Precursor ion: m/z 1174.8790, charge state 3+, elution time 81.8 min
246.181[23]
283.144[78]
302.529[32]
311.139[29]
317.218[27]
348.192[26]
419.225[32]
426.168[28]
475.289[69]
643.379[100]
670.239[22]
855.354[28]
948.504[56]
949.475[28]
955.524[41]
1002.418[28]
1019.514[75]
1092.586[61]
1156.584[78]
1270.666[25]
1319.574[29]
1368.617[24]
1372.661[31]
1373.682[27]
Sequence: FYDEDKGFGFIASDDGQDVFLHASAM(ox)PAGTAVK (90%)
Monoisotopic mass: 3521.6086 Da; Mass error: +1.9 ppm; Explained intensity: 69%; Bond coverage: 11 of 32; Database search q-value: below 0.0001; Observed mass: 3521.615 Da
Fragment annotation: 246.18: y2, 283.14: a2, 311.14: b2, 317.22: y3, 426.17: b3, 475.29: y5, 643.38: y7, 670.24: b5, 855.35: b7, 955.52: y11-CH4SO, 1002.42: b8, 1019.51: y11, 1092.59: y12-CH4SO, 1156.58: y12

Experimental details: Sample from Microbacterium sp. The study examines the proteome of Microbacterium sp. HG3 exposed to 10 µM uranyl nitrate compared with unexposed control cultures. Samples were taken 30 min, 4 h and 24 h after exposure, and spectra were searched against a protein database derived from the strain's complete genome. The sample: strain: HG3. Enzymatic digestion was performed using trypsin. Acquisition was done on Q Exactive HF.